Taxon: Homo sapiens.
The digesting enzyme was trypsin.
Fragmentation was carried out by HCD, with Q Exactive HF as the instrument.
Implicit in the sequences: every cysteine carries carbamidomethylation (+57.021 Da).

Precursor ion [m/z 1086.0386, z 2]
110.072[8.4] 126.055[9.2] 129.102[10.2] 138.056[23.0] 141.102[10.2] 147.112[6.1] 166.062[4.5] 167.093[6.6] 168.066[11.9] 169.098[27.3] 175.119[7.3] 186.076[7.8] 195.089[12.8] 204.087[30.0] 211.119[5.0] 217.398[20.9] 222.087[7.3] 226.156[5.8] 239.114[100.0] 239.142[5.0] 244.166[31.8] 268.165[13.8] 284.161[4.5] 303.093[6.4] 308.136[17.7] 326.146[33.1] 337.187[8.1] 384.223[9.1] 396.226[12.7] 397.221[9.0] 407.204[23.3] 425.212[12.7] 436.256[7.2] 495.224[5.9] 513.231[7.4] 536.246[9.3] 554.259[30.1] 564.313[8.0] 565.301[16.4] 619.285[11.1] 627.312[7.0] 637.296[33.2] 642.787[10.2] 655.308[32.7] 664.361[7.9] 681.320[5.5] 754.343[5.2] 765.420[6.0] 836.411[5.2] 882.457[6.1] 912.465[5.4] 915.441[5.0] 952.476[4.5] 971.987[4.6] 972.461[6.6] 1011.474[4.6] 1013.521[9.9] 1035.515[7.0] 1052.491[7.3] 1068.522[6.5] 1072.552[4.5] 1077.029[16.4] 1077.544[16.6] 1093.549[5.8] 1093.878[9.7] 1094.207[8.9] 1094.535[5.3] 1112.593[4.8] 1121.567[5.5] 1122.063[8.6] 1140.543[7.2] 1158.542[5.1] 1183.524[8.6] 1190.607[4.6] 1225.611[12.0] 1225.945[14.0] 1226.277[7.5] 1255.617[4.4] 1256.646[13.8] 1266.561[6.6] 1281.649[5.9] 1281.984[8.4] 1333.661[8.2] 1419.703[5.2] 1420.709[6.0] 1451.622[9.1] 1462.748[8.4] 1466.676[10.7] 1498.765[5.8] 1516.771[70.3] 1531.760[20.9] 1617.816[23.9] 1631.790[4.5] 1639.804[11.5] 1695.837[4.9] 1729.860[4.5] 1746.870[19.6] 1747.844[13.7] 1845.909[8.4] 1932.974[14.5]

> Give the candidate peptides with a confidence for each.
#1 THSVETPYGSVTFTVYGTPK, 0.99

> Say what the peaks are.
y1+ 147.112, y2+ 244.166, y5+ 565.301, y6+ 664.361, y7+ 765.420, y8+ 912.465, y9+ 1013.521, y10+ 1112.593, y12+ 1256.646, y13+ 1419.703, y14+ 1516.771, y15+ 1617.816, y16+ 1746.870, y17+ 1845.909, y18+ 1932.974, y19++ 1035.515, b2+ 239.114, b3+ 326.146, b4+ 425.212, b5+ 554.259, b6+ 655.308, b9+ 972.461, b11+ 1158.542, b14++ 754.343, y1-H2O+ 129.102, y2-H2O+ 226.156, y4-H2O+ 384.223, y14-H2O+ 1498.765, y16-NH3+ 1729.860, b3-H2O+ 308.136, b4-H2O+ 407.204, b5-H2O+ 536.246, b6-H2O+ 637.296, b11-H2O+ 1140.543, a2+ 211.119, a4+ 397.221, a6+ 627.312, precursor-H2O++ 1077.029, precursor-NH3++ 1077.544, immonium H 110.072, y13+ iso1 1420.709

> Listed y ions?
y1, y2, y5, y6, y7, y8, y9, y10, y12, y13, y14, y15, y16, y17, y18 and y19.

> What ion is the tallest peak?
For m/z 239.114, the assignment is b2+: the first 2 residues (TH), charge 1+.

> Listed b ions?
b2, b3, b4, b5, b6, b9, b11 and b14.

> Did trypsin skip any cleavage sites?
No, none.